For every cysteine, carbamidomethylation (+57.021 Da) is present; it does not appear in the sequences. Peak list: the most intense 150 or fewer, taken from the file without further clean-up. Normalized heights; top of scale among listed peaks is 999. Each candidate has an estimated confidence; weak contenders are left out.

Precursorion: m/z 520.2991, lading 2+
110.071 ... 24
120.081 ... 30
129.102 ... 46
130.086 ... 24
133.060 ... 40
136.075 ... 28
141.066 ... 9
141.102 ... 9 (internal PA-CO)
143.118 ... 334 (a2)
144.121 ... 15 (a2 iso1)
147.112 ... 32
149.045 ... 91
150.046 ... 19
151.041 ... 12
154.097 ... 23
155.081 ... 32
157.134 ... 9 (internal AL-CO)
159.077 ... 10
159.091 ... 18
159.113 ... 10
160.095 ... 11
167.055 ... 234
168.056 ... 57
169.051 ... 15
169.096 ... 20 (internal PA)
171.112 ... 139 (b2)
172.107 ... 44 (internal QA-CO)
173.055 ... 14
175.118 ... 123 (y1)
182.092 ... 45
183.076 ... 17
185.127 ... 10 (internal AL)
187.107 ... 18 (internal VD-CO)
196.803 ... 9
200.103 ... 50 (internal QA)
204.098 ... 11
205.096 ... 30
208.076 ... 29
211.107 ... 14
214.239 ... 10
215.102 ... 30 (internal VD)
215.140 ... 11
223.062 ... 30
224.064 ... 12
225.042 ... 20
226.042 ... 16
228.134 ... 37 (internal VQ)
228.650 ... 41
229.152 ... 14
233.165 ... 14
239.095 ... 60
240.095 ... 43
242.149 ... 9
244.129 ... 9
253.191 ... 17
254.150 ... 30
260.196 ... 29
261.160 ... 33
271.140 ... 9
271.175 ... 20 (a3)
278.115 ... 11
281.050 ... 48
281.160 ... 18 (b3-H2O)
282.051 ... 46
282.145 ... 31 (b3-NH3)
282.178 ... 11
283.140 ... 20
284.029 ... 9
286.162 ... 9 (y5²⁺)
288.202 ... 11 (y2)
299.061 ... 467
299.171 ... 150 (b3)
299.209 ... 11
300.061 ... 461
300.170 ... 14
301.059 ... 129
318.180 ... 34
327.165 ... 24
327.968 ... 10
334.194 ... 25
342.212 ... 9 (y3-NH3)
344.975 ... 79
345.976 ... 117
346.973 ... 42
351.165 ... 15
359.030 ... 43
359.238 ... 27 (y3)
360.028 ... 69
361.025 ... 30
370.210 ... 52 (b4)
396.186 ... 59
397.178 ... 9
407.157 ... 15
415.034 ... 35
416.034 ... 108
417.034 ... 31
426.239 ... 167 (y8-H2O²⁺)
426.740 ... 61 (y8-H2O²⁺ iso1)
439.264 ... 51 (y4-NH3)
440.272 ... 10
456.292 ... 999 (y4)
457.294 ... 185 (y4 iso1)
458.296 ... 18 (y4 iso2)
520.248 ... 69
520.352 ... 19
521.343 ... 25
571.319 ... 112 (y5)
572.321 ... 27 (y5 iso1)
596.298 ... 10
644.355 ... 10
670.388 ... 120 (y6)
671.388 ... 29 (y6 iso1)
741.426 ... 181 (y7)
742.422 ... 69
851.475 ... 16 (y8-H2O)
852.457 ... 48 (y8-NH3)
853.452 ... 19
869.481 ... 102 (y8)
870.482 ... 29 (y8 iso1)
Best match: AVQAVDPALR - very strong, 99%
Calculated mass: 1038.5822 Da | Mass error: +1.4 ppm | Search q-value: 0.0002 | Measured neutral mass: 1038.584 Da

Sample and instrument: enzyme=trypsin. The peptide ions were fragmented by HCD; the mass spectrometer was Q Exactive.